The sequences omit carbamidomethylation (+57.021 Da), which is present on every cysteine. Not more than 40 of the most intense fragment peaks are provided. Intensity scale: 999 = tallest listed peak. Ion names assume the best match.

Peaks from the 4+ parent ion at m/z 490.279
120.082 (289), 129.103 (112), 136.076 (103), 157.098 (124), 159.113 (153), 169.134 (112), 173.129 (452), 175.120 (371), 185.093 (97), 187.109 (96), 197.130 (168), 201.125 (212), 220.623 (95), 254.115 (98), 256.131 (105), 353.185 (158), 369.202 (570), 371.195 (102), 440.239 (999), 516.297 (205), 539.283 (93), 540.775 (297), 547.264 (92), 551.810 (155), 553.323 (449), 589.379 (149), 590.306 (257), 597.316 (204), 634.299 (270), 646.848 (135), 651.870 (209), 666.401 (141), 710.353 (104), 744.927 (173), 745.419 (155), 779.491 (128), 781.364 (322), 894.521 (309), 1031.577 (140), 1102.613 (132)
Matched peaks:
* 440.239 = y4
* 369.202 = y3
* 173.129 = int. VT-28
* 553.323 = y5
* 175.120 = y1
* 894.521 = y8
* 590.306 = b12(2+)
* 201.125 = int. VT
* 651.870 = y12(2+)
* 516.297 = y9(2+)
* 744.927 = y14(2+)
* 197.130 = b2
* 353.185 = b4-18
* 551.810 = y10(2+)
* 159.113 = int. SV-28
* 666.401 = y6
* 1031.577 = y9
* 646.848 = b13(2+)
* 1102.613 = y10
* 779.491 = y7
* 157.098 = int. PS-28
* 169.134 = a2
* 371.195 = b4
* 185.093 = int. PS
* 187.109 = int. SV
* 220.623 = y4(2+)
* 539.283 = b6-18
Putative peptide: VPSSVSVTVAHDLLLAGHR (high)
PTMs: none
Theoretical neutral mass: 1957.0745 Da
Cleavages seen: 13 of 18
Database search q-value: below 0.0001
Precursor neutral mass: 1957.087 Da
Order not fixed by the main ion series: V1-P2, S6-V7, T8-V9, G17-H18

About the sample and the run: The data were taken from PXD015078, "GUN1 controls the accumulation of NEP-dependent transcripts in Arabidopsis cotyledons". The sample was sourced from Arabidopsis thaliana. Sample conditions: strain: Col-0; genotype: wild type; material: seedlings (cotyledons); treatment: lincomycin; time: 6 days after sowing; extract: soluble protein fraction. Proteins were proteolysed with trypsin. Spectra were acquired on Q Exactive.